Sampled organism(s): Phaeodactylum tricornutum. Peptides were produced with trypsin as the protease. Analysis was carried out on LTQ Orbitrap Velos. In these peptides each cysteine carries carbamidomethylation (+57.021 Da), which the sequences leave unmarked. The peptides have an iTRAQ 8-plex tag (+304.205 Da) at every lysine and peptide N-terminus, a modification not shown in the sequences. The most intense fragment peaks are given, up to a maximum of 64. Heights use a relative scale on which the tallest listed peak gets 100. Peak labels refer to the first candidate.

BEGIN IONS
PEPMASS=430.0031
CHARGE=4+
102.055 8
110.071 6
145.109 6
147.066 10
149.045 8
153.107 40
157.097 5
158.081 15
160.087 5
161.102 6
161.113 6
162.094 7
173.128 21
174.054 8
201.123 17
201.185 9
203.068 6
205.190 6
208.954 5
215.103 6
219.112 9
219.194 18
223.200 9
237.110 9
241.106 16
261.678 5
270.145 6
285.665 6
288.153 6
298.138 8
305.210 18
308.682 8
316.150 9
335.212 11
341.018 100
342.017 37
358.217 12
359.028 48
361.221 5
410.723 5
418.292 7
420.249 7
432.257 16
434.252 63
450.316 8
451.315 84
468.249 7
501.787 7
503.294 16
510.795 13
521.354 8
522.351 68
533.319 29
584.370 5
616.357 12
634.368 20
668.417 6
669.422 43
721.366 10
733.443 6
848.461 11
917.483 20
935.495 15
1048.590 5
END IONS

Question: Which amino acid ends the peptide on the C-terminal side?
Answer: Lysine, i.e. K.

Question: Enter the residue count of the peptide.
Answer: Peptide length = 10 residues.

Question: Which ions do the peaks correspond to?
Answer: y1 +K = 451.32 | y2 +A = 522.35 | y2++ = 261.68 | y3 +F = 669.42 | y3++ = 335.21 | b1 +E = 434.25 | b2 +V = 533.32 | b3 +T = 634.37 | b4 +V = 733.44 | b5 +D = 848.46 | b6 +S = 935.50 | b7 +I = 1048.59 | b3-H2O = 616.36 | b6-H2O = 917.48 | TVD-H2O internal = 298.14 | TVD internal = 316.15 | immonium E = 102.06 | intact tag = 305.21

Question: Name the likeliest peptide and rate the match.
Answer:
#1 EVTVDSIFAK 99%

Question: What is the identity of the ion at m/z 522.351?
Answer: The annotation at m/z 522.351 is y2, which stands for the last 2 residues (AK), charge 1+.

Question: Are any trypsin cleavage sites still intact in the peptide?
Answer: It has none.

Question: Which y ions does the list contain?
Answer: y1, y2 and y3.